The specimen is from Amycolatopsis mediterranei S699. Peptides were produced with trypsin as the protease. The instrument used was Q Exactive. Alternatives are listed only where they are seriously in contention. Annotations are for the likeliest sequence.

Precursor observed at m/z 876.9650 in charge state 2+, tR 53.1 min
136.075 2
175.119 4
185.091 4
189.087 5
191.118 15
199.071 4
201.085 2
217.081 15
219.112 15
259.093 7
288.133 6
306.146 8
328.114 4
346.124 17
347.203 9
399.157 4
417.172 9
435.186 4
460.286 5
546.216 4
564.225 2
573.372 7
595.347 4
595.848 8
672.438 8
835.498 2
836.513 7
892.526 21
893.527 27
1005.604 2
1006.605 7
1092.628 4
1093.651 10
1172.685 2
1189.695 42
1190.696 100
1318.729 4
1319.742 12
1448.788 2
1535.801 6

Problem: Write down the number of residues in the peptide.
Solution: 16 residues in total.

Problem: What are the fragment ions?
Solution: [(136.08, "imm(Y)"), (175.12, "y1"), (185.09, "internal PS"), (189.09, "internal SE-CO"), (191.12, "a2"), (199.07, "internal SE-H2O"), (217.08, "internal SE"), (219.11, "b2"), (259.09, "internal EE"), (288.13, "b3-H2O"), (306.15, "b3"), (328.11, "internal SEE-H2O"), (346.12, "internal SEE"), (347.20, "y3"), (417.17, "b4-H2O"), (435.19, "b4"), (460.29, "y4"), (546.22, "b5-H2O"), (564.23, "b5"), (573.37, "y5"), (595.35, "y11^2"), (672.44, "y6"), (835.50, "y7"), (892.53, "y8"), (1005.60, "y9"), (1092.63, "y10"), (1189.70, "y11"), (1318.73, "y12")]

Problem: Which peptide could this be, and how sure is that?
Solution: AFSEEPSLGYVLLTAR
Conf.: 99%
Also possible: nothing close

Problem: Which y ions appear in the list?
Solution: y1, y3, y4, y5, y6, y7, y8, y9, y10, y11 and y12.

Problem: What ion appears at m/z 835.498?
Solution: It is y7 at m/z 835.498: the last 7 residues (YVLLTAR), charge 1+.

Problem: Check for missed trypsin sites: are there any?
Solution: Zero missed sites.